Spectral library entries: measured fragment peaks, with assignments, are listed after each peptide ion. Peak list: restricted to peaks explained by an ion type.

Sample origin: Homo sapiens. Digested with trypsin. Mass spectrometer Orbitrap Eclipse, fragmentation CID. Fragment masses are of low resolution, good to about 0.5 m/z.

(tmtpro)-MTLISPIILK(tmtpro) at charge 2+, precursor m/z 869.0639
436.27/221 <b1>
451.36/871 <y1>
537.39/276 <b2>
564.43/507 <y2>
650.41/438 <b3>
651.38/231 <b3 isotope>
677.49/324 <y3>
763.52/999 <b4>
764.56/370 <b4 isotope>
832.49/271 <b5-H2O>
850.58/614 <b5>
851.61/418 <b5 isotope>
887.66/487 <y5>
974.69/894 <y6>
975.71/599 <y6 isotope>
1060.76/267 <b7>
1087.77/358 <y7>
1088.72/245 <y7 isotope>
1286.81/319 <b9>
1287.92/292 <b9 isotope>
1301.95/261 <y9>
1302.93/227 <y9 isotope>
Conf.: secure

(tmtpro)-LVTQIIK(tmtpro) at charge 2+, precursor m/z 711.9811
418.25/342 <b1>
451.32/999 <y1>
517.31/383 <b2>
564.36/610 <y2>
618.35/185 <b3>
677.45/407 <y3>
703.11/376 <precursor-H2O^2>
746.44/337 <b4>
859.51/540 <b5>
860.55/190 <b5 isotope>
906.55/626 <y5>
972.58/652 <b6>
973.58/210 <b6 isotope>
1005.58/421 <y6>
Conf.: probable

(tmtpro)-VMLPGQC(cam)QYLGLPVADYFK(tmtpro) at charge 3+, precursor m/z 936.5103
451.32/158 <y1>
535.31/78 <b2>
572.44/328 <y7^2>
598.38/225 <y2>
599.45/54 <y2 isotope>
628.92/55 <y8^2>
648.41/432 <b3>
649.39/101 <b3 isotope>
657.54/72 <y9^2>
691.53/583 <b9^2>
713.81/70 <y10^2>
748.07/303 <b10^2>
761.41/90 <y3>
762.44/51 <y3 isotope>
776.57/999 <b11^2>
833.10/589 <b12^2>
876.46/170 <y4>
947.49/125 <y5>
948.56/55 <y5 isotope>
1143.61/852 <y7>
1144.60/519 <y7 isotope>
1179.26/123 <b18^2>
1313.71/112 <y9>
1314.69/76 <y9 isotope>
1494.69/70 <b10>
1495.72/57 <b10 isotope>
1664.82/237 <b12>
1665.82/175 <b12 isotope>
Conf.: secure

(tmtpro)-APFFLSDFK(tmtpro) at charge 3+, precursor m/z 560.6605
299.71/45 <y2^2>
376.26/96 <b1>
384.28/89 <b4^2>
400.77/76 <y4^2>
440.78/999 <b5^2>
451.31/746 <y1>
452.29/99 <y1 isotope>
457.27/75 <y5^2>
475.38/159 <b6-H2O^2>
484.41/457 <b6^2>
532.63/349 <b7-H2O^2>
541.92/412 <b7^2>
580.33/33 <y2-H2O>
598.38/552 <y2>
599.38/102 <y2 isotope>
615.41/801 <b8^2>
620.35/76 <b3>
695.45/48 <y3-H2O>
713.38/216 <y3>
714.36/44 <y3 isotope>
767.38/222 <b4>
768.38/78 <b4 isotope>
800.41/132 <y4>
801.39/28 <y4 isotope>
880.50/75 <b5>
881.49/23 <b5 isotope>
1082.51/86 <b7>
1083.49/45 <b7 isotope>
Conf.: secure

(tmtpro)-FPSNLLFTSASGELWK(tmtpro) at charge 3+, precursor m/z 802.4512
451.33/752 <y1>
608.42/60 <a3>
637.45/833 <y2>
638.51/293 <y2 isotope>
647.51/90 <b9-H2O^2>
683.12/409 <b10-H2O^2>
692.21/85 <b10^2>
735.54/214 <b11^2>
750.48/160 <y3>
751.48/78 <y3 isotope>
755.05/123 <b12-H2O^2>
828.67/490 <y12^2 or b13^2>
876.18/143 <b14-H2O^2>
879.58/109 <y4>
885.17/949 <b14^2>
936.58/167 <y5>
976.58/127 <b6>
978.26/999 <b15^2>
1023.52/80 <y6>
1123.66/109 <b7>
1124.73/62 <b7 isotope>
1224.74/78 <b8>
Conf.: secure